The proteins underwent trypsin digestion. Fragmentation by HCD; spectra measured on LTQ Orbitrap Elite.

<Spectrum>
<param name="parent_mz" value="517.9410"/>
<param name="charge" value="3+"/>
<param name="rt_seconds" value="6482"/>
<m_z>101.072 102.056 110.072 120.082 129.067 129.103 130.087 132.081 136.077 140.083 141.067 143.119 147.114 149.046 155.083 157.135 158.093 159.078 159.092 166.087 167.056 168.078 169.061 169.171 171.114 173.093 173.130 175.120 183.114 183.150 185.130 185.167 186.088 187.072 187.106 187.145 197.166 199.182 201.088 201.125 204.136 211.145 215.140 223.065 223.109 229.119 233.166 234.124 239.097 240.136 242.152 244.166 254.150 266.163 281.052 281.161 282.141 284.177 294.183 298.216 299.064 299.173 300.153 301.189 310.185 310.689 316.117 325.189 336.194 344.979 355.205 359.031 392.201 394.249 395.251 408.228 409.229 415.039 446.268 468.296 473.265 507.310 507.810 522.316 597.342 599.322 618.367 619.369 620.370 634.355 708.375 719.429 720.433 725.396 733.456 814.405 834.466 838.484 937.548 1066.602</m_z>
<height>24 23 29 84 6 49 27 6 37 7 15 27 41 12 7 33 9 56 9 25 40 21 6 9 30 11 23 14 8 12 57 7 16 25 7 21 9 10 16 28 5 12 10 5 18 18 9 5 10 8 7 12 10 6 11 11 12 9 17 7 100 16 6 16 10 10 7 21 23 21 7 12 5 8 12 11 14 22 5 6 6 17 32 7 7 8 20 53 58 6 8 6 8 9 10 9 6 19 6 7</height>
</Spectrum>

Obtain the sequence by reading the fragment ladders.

The precursor m/z of 517.9410 at charge 3+ translates to a neutral mass of 1550.801 Da.

Beginning at water plus a proton (19.018), read the y ions from the C-terminus:
y1 147.114: +128.096 = K
y2 284.177: +137.063 = H
y3 355.205: +71.028 = A
y4 468.296: +113.091 = L/I
y5 597.342: +129.046 = E
y6 725.396: +128.054 = Q
y7 838.484: +113.088 = L/I
y8 937.548: +99.064 = V
y9 1066.602: +129.054 = E
Beyond the last y ion, up to the whole peptide (MH+): 485.21 = a gap of unknown composition

The b ladder begins at 1.007 (a proton) and is read from the N-terminus:
b 187.072: +186.065 = a gap, perhaps W, or A + D, or E + G
b 316.117: +129.045 = E

From b 316.117, y 1066.602 and the neutral mass: 170.10 = a gap, perhaps A + V, or G + L/I

Partial sequence: [186.065 Da]E[170.10 Da]EVLQELAHK. Mass does not tell L from I, so L stands for either.

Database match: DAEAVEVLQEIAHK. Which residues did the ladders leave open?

The gap of 186.065 is DA, calculated 186.064.
The gap of 170.10 is AV, calculated 170.106.
The whole peptide comes to 1550.794 Da, against 1550.801 measured.

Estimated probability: 99%
Fragment ions: 147.114 y1; 284.177 y2; 355.205 y3; 468.296 y4; 597.342 y5; 299.173 y5^2; 725.396 y6; 838.484 y7; 937.548 y8; 1066.602 y9; 187.072 b2; 316.117 b3; 129.103 y1-H2O; 130.087 y1-NH3; 266.163 y2-H2O; 708.375 y6-NH3; 169.061 b2-H2O; 159.078 a2; 101.072 Q immonium; 102.056 E immonium; 110.072 H immonium